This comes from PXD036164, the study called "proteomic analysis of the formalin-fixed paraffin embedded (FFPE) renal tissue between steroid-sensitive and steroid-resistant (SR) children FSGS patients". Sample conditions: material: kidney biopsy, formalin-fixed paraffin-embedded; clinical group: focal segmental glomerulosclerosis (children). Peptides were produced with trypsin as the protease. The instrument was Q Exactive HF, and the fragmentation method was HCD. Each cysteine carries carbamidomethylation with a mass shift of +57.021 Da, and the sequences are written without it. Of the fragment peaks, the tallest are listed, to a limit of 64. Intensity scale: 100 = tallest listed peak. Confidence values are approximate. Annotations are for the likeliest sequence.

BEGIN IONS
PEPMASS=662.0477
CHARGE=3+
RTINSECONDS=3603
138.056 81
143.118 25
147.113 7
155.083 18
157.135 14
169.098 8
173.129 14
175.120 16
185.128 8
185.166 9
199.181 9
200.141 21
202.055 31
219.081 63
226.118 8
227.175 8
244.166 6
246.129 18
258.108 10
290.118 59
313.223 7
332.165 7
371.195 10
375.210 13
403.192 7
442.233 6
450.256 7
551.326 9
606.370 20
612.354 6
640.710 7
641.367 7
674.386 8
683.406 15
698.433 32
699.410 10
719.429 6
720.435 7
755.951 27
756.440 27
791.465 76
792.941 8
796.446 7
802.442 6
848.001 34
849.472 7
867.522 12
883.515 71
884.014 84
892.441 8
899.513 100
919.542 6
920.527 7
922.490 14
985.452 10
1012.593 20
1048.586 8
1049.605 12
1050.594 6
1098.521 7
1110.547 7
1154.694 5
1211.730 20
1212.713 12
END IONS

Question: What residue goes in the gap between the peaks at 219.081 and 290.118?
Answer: The distance between the peaks is 71.037, which fits the residue mass of alanine (A), 71.037.

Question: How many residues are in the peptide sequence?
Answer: It contains 18 residues.

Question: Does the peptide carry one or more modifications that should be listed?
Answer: Yes, the peptide carries oxidation on M2 and methylation on K10.

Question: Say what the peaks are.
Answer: y1 +R (175.120); y5 (674.386); y6 +Q (802.442); y7 +P (899.513); y7^2 (450.256); y8 +I (1012.593); y9 +K(+14.02) (1154.694); y10 +G (1211.730); y10^2 (606.370); y12^2 +AL (698.433); y13^2 +D (755.951); y14^2 +A (791.465); y15^2 +I (848.001); y16^2 +A (883.515); b2 +AM(+15.99) (219.081); b3 +A (290.118); b2-64 (155.083); b3-64 (226.118); prec-64^3 (640.710); int AI-28 (157.135); int AI (185.128); int GK(+14.02) (200.141); int ADA (258.108); int LGK(+14.02) (313.223); int M(+15.99)AI (332.165); int AIAD (371.195); y16^2 iso1 (884.014)

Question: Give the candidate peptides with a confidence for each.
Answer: AM(+15.99)AIADALGK(+14.02)IPQTVLWR (fairly confident)

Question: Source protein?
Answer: UDP-glucuronosyltransferase 1A7 (UGT1A7, Q9HAW7), residues 316 to 333 (not unique: other genes encoding it, 8).

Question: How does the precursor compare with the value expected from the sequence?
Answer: The m/z should be 662.0398 in theory, so the error is +11.9 ppm.

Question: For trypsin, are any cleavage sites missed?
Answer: There are none.

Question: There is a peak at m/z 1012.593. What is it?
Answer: You are looking at y8 at m/z 1012.593, which corresponds to the last 8 residues (IPQTVLWR), charge 1+.